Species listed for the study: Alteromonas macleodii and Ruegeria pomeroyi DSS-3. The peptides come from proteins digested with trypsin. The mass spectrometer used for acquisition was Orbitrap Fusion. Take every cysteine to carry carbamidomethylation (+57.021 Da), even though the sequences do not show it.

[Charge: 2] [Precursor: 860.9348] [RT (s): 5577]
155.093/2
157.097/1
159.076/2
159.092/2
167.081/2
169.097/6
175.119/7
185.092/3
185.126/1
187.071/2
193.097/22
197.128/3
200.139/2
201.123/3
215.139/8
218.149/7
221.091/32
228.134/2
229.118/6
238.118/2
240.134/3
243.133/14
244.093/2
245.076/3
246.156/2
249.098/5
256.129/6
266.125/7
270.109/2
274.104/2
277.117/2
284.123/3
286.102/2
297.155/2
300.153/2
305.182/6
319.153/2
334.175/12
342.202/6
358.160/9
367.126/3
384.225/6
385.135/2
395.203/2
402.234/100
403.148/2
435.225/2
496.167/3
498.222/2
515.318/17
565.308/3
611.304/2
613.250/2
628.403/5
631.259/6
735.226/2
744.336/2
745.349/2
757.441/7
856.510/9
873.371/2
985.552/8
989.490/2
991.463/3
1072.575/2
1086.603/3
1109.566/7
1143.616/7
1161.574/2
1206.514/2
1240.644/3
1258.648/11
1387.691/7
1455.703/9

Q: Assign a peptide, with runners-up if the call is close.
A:
* GYLEDGTEVEIIPSAK (0.99)

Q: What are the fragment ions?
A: y2 = 218.149, y3 = 305.182, y4 = 402.234, y5 = 515.318, y6 = 628.403, y7 = 757.441, y8 = 856.510, y9 = 985.552, y10 = 1086.603, y11 = 1143.616, y12 = 1258.648, y13 = 1387.691, b2 = 221.091, b3 = 334.175, y2-H2O = 200.139, y2-NH3 = 201.123, y4-H2O = 384.225, y12-H2O = 1240.644, a2 = 193.097, int(PS-CO) = 157.097, int(GT) = 159.076, int(PS-H2O) = 167.081, int(PS) = 185.092, int(LE-CO) = 215.139, int(EV) = 229.118, int(PSA-H2O) = 238.118, int(LE) = 243.133, int(ED) = 245.076, int(PSA) = 256.129, int(DGT) = 274.104, int(VEI) = 342.202, int(LED) = 358.160, int(EDGT) = 403.148

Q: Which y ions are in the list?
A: y2, y3, y4, y5, y6, y7, y8, y9, y10, y11, y12 and y13.

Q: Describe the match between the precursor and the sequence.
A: Theory gives m/z 860.9356; the error is then -1.0 ppm.

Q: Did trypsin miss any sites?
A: The peptide contains none.

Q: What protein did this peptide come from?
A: Leucine--tRNA ligase (leuS, Q5LMY0, Ruegeria pomeroyi), residues 608 to 623.